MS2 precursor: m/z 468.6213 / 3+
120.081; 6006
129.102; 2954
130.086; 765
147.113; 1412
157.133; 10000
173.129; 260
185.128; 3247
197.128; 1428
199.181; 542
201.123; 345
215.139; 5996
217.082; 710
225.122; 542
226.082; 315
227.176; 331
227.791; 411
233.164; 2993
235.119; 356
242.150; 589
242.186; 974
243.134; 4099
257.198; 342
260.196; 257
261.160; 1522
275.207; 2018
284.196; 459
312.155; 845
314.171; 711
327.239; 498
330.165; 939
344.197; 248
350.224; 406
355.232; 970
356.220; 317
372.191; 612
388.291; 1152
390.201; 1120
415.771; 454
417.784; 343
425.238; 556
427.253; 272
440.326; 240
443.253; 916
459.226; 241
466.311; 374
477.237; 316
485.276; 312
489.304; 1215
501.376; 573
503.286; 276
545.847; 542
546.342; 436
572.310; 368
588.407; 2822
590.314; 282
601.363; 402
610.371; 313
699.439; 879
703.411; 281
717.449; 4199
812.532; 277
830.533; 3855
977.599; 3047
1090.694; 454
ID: ALELFLESLLKK
Probability correct: 99%
Other contenders: -
PTMs: none | Share of listed intensity explained: 89% | Protein match: Dr1-associated corepressor (Drap1, Q9D6N5) | Residues: 41-52 | Organism: Mus musculus | Neutral mass: 1402.842 Da | Residues the ladder does not order: A1-L2
Peak identities: 147.113: y1; 275.207: y2; 388.291: y3; 501.376: y4; 588.407: y5; 717.449: y6; 830.533: y7; 415.771: y7(2+); 977.599: y8; 489.304: y8(2+); 1090.694: y9; 545.847: y9(2+); 610.371: y10(2+); 185.128: b2; 314.171: b3; 427.253: b4; 129.102: y1-H2O; 130.086: y1-NH3; 257.198: y2-H2O; 699.439: y6-H2O; 350.224: y6-H2O(2+); 601.363: y10-H2O(2+); 157.133: a2; 173.129: SL-CO internal; 199.181: LL-CO internal; 201.123: SL internal; 215.139: LE-CO internal; 217.082: ES internal; 225.122: LE-H2O internal; 227.176: LL internal; 233.164: LF-CO internal; 242.186: LK internal; 243.134: LE internal; 261.160: LF internal; 312.155: LES-H2O internal; 330.165: LES internal; 356.220: LEL internal; 372.191: ELF-H2O internal; 390.201: ELF internal; 443.253: LESL internal; 477.237: FLES internal; 503.286: LELF internal; 120.081: F immonium

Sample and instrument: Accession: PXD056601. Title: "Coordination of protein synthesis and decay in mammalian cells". In terms of species, the sample is from Mus musculus. enzyme=trypsin. The measurements used Orbitrap Exploris 480 as the mass spectrometer and HCD for fragmentation.